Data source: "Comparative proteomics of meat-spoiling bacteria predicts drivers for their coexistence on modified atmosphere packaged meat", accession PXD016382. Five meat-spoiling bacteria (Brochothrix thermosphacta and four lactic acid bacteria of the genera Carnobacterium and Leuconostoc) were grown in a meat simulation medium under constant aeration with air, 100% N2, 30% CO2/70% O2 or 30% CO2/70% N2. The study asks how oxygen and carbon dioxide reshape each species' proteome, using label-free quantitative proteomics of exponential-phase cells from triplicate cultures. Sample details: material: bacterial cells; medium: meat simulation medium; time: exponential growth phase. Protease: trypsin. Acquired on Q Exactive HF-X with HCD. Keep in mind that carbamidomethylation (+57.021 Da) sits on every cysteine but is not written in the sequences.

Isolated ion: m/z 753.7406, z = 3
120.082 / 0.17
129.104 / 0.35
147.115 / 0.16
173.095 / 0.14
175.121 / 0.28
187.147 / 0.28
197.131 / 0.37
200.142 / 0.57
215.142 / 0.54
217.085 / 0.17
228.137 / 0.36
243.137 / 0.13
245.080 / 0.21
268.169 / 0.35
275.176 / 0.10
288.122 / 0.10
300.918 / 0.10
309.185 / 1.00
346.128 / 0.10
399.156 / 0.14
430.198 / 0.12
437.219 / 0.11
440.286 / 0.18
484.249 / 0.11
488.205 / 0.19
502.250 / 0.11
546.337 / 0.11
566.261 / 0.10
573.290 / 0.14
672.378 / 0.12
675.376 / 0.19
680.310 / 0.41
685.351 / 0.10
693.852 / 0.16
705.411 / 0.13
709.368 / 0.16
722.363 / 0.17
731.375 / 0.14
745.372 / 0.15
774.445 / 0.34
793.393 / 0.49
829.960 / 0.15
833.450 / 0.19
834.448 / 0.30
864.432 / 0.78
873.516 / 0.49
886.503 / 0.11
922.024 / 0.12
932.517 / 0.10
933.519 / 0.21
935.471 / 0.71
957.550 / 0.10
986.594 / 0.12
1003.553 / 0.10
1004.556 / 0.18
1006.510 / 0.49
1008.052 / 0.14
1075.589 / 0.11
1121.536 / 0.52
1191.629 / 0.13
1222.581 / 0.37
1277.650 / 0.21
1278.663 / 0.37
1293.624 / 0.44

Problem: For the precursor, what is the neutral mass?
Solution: 2258.200 Da. Working: subtract the proton mass 1.00728 from the m/z, then multiply by 3.

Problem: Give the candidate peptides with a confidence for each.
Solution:
- N(deam)ETAAIKEDGDKIVVESALQK	almost certain

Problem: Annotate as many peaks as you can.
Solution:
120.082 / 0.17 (?)
129.104 / 0.35 (y1-H2O)
147.115 / 0.16 (y1)
173.095 / 0.14 (?)
175.121 / 0.28 (?)
187.147 / 0.28 (?)
197.131 / 0.37 (?)
200.142 / 0.57 (?)
215.142 / 0.54 (?)
217.085 / 0.17 (a2)
228.137 / 0.36 (?)
243.137 / 0.13 (?)
245.080 / 0.21 (b2)
268.169 / 0.35 (?)
275.176 / 0.10 (y2)
288.122 / 0.10 (?)
300.918 / 0.10 (?)
309.185 / 1.00 (?)
346.128 / 0.10 (b3)
399.156 / 0.14 (b4-H2O)
430.198 / 0.12 (?)
437.219 / 0.11 (?)
440.286 / 0.18 (?)
484.249 / 0.11 (?)
488.205 / 0.19 (b5)
502.250 / 0.11 (?)
546.337 / 0.11 (y5)
566.261 / 0.10 (?)
573.290 / 0.14 (?)
672.378 / 0.12 (y19+++)
675.376 / 0.19 (y6)
680.310 / 0.41 (?)
685.351 / 0.10 (?)
693.852 / 0.16 (b13++)
705.411 / 0.13 (?)
709.368 / 0.16 (?)
722.363 / 0.17 (?)
731.375 / 0.14 (?)
745.372 / 0.15 (?)
774.445 / 0.34 (y7)
793.393 / 0.49 (?)
829.960 / 0.15 (y15++)
833.450 / 0.19 (?)
834.448 / 0.30 (?)
864.432 / 0.78 (?)
873.516 / 0.49 (y8)
886.503 / 0.11 (y16++)
922.024 / 0.12 (y17++)
932.517 / 0.10 (?)
933.519 / 0.21 (?)
935.471 / 0.71 (?)
957.550 / 0.10 (y18++)
986.594 / 0.12 (y9)
1003.553 / 0.10 (?)
1004.556 / 0.18 (?)
1006.510 / 0.49 (?)
1008.052 / 0.14 (?)
1075.589 / 0.11 (?)
1121.536 / 0.52 (?)
1191.629 / 0.13 (?)
1222.581 / 0.37 (?)
1277.650 / 0.21 (?)
1278.663 / 0.37 (?)
1293.624 / 0.44 (?)